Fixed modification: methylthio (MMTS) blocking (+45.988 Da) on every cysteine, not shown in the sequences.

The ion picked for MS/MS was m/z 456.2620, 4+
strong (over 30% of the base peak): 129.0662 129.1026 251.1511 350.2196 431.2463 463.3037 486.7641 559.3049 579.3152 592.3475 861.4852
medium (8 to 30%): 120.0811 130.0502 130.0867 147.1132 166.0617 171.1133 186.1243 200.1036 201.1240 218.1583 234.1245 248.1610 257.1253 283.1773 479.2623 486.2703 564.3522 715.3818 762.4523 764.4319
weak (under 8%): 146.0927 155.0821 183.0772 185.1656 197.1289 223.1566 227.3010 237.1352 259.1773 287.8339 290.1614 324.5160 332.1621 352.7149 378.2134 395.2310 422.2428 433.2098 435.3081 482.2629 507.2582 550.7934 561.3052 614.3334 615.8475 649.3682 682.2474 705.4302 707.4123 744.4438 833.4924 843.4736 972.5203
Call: LHVIELGAQPGKPSFTK
Confidence in the match: high
Chemical formula: C84H136N22O23; Precursor mass error: +2.2 ppm; Explained intensity: 88%; Bonds covered: 15 of 16
Interpreted peaks: y8 at 861.4852, y8²⁺ at 431.2463, b3 at 350.2196, y5 at 579.3152, b2 at 251.1511, b5 at 592.3475, y1-H2O at 129.1026, y9-NH3²⁺ at 486.7641, b4 at 463.3037, y11²⁺ at 559.3049, internal-GA at 129.0662, y7 at 764.4319, internal-GK at 186.1243, internal-PGK at 283.1773, b7 at 762.4523, y1 at 147.1132, y9-H2O²⁺ at 486.2703, y1-NH3 at 130.0867, y2 at 248.1610, internal-AQ at 200.1036, imm. F at 120.0811, internal-GAQ at 257.1253, internal-HVIE at 479.2623, internal-LG at 171.1133, a5 at 564.3522, b7-H2O at 744.4438, y6 at 707.4123, a4 at 435.3081, a2 at 223.1566, internal-PGKPSF at 614.3334, internal-HV at 237.1352, y8³⁺ at 287.8339, y5-H2O at 561.3052, y8-H2O at 843.4736, y9-NH3 at 972.5203, b8 at 833.4924, internal-PG at 155.0821, internal-PSFT at 433.2098, y5²⁺ at 290.1614, b6 at 705.4302, y8-H2O²⁺ at 422.2428, y12²⁺ at 615.8475, y3 at 395.2310, y11-NH3²⁺ at 550.7934, y4 at 482.2629, internal-PSF at 332.1621

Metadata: The sample material stems from Arabidopsis thaliana. The sample: strain: Col-0; material: seedlings, 7-day-old; extract: streptavidin pull-down of biotinylated proteins, on-bead trypsin digest. The proteins had been digested by trypsin. These are HCD spectra acquired on Orbitrap Exploris 480.